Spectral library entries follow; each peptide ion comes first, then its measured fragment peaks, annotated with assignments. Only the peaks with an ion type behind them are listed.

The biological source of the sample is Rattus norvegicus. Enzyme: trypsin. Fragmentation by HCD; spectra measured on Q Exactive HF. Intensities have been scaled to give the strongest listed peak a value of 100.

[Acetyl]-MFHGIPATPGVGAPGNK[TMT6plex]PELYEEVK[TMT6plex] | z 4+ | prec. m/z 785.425
1278.621;4.6% (b13)
1235.679;11.5% (y8)
1121.619;3.5% (y17(2+))
1051.506;11.7% (b10)
1009.575;4.2% (y6)
995.058;20.9% (y14(2+))
966.552;7.5% (y13(2+))
931.030;100.0% (y12(2+))
922.518;3.2% (y12-NH3(2+))
897.427;21.3% (b8)
896.494;10.5% (y5)
882.508;6.6% (y11(2+))
879.421;21.4% (b8-H2O)
853.987;3.5% (y10(2+))
796.965;3.6% (y9(2+))
796.381;12.6% (b7)
748.089;5.5% (y17(3+))
733.432;12.7% (y4)
628.293;62.8% (b5)
626.385;12.6% (int PGNK[TMT6plex])
621.024;13.9% (y12(3+))
604.390;13.5% (y3)
600.295;12.7% (a5)
515.209;39.1% (b4)
475.345;14.5% (y2)
458.188;9.3% (b3)
382.209;8.8% (int PGVGA)
376.277;23.0% (y1)
311.172;14.4% (int PGVG)
283.141;3.3% (int GAPG)
254.150;8.9% (int PGV)
230.170;11.7% (whole tag)
227.103;3.2% (int PE)
155.082;18.9% (int PG)
120.081;3.4% (immonium F)
110.072;7.1% (immonium H)
Estimated confidence: confident

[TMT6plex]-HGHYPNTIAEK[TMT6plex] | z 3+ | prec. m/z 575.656
1001.595;16.2% (y7)
904.532;14.9% (y6)
790.487;32.6% (y5)
724.374;100.0% (b4)
696.380;44.4% (a4)
689.442;35.5% (y4)
566.298;20.2% (b8-H2O(2+))
561.311;99.4% (b3)
543.294;14.1% (b3-H2O)
533.320;16.1% (a3)
518.769;14.8% (b7(2+))
509.759;39.3% (b7-H2O(2+))
505.322;40.4% (y2)
492.788;10.3% (y7-NH3(2+))
492.293;9.5% (y7-H2O(2+))
468.240;21.8% (b6(2+))
424.254;14.0% (b2)
376.277;54.8% (y1)
367.231;13.4% (b1)
362.688;22.2% (b4(2+))
313.152;28.2% (int PNT)
295.142;40.0% (int PNT-H2O)
281.159;31.1% (b3(2+))
230.171;55.7% (whole tag)
212.104;39.8% (int PN)
184.109;8.4% (int PN-CO)
136.076;36.6% (immonium Y)
110.072;22.6% (immonium H)
Estimated confidence: confident

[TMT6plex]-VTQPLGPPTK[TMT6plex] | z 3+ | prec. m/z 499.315
825.512;21.8% (b6)
768.479;11.5% (b5)
740.484;6.2% (a5)
728.453;31.7% (y5)
671.420;24.4% (y4)
574.377;62.2% (y3)
558.346;100.0% (b3)
540.335;15.2% (b3-H2O)
530.350;9.0% (a3)
477.325;12.8% (y2)
430.288;9.9% (b2)
376.276;37.1% (y1)
336.219;36.4% (y4(2+))
329.240;10.6% (b1)
287.691;14.5% (y3(2+))
230.171;59.6% (whole tag)
101.071;11.7% (immonium Q)
Estimated confidence: confident

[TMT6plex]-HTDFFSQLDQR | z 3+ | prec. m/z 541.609
893.444;5.4% (y7)
746.381;31.1% (y6)
730.373;24.7% (b4)
702.375;5.5% (a4)
659.348;9.7% (y5)
583.304;48.2% (b3)
531.289;14.1% (y4)
418.205;7.9% (y3)
367.230;11.3% (b1)
365.690;12.0% (b4(2+))
303.178;53.0% (y2)
292.156;44.7% (b3(2+))
283.150;6.0% (b3-H2O(2+))
230.170;71.9% (whole tag)
175.119;31.7% (y1)
158.093;9.3% (y1-NH3)
120.081;100.0% (immonium F)
112.087;6.4% (immonium R-NH3)
110.072;22.4% (immonium H)
101.071;7.7% (immonium Q)
Estimated confidence: confident